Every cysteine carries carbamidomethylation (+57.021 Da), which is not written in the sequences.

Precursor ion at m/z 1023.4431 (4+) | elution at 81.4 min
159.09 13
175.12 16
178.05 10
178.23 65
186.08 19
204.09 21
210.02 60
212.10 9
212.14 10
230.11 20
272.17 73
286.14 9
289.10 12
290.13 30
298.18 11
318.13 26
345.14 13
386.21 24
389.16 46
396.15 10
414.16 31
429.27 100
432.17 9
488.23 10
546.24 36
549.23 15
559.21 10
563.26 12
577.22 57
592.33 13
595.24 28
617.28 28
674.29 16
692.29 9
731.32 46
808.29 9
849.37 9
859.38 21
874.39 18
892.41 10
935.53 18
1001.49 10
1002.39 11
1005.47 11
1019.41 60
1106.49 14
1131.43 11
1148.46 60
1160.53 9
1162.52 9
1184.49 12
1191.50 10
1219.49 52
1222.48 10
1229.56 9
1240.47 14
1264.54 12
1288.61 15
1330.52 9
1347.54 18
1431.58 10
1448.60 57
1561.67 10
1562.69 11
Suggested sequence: WMAVGEVCVQKPYTGCGGN(deam)GNNFLTQAECQNACNPR at M+2 (65%); else WMAVGEVCVQKPYTGCGGNGN(deam)NFLTQAECQNACNPR at M+2 (15%); else WMAVGEVCVQKPYTGCGGNGNN(deam)FLTQAECQNACNPR at M+2 (10%)
Neutral mass: 4089.743 Da (M+2 peak)
Labelled peaks (best match): 272.17: y2, 1019.41: y8, 1148.46: y9, 1448.60: y12, 1219.49: y10, 731.32: y6, 389.16: b3, 546.24: y4, 290.13: a2, 617.28: y5, 318.13: b2, 386.21: y3, 859.38: y7, 230.11: int TQ, 1347.54: y11, 674.29: b6, 175.12: y1, 1288.61: b11, 159.09: imm. W, 289.10: int CQ, 1264.54: b23++, 1131.43: y9-NH3, 1562.69: y13 iso1, 1002.39: y8-NH3, 488.23: b4, 1561.67: y13, 1431.58: y12-NH3, 1330.52: y11-NH3, 286.14: int VGE, 1160.53: b10, 212.10: int NP

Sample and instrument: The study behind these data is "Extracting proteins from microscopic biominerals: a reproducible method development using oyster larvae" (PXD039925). Origin (species): Magallana hongkongensis. Conditions of this sample: material: larval shell; time: larva. The digestion used trypsin. Data were collected with HCD fragmentation on Orbitrap Fusion Lumos.